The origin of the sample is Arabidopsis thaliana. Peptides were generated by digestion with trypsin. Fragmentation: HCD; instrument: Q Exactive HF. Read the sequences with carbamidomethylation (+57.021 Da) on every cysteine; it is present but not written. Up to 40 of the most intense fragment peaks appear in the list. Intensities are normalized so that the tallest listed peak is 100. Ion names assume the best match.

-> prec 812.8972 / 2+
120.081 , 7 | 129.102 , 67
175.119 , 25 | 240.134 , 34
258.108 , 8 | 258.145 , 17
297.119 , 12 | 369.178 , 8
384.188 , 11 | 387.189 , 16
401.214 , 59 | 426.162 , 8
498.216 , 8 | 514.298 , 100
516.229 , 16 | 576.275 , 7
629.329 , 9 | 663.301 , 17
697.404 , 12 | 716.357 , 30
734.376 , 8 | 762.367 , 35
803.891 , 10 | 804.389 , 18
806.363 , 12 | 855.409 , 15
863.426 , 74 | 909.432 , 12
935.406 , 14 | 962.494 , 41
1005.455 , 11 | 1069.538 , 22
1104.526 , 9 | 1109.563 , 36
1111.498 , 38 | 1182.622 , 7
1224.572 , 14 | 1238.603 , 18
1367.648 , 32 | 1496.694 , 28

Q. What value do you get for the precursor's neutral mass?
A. 1623.780 Da = 2 × (m/z − 1.00728).

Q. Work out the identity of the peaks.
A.
mz,ion
175.12,y1+ +R
401.21,y3+ +PE
514.30,y4+ +I
629.33,y5+ +D
716.36,y6+ +S
863.43,y7+ +F
962.49,y8+ +V
1109.56,y9+ +F
1238.60,y10+ +E
1367.65,y11+ +E
1496.69,y12+ +E
258.15,b2+ +KE
387.19,b3+ +E
516.23,b4+ +E
663.30,b5+ +F
762.37,b6+ +V
909.43,b7+ +F
1111.50,b9+ +SD
1224.57,b10+ +I
384.19,y3-NH3+
240.13,b2-H2O+
369.18,b3-H2O+
498.22,b4-H2O+
734.38,a6+
803.89,p-H2O++
804.39,p-NH3++
120.08,imm F

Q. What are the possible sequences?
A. KEEEFVFSDIPER
Probability correct: 0.99

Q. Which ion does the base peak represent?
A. The peak at m/z 514.298 is assigned to y4+, which represents the last 4 residues (IPER), charge 1+.

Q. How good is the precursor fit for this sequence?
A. The calculated m/z comes out at 812.8963, for an error of +1.1 ppm.

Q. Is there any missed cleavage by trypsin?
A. Total missed: 1 (after K1).

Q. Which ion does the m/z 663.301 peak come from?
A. The signal at m/z 663.301 corresponds to b5+, namely the first 5 residues (KEEEF), charge 1+.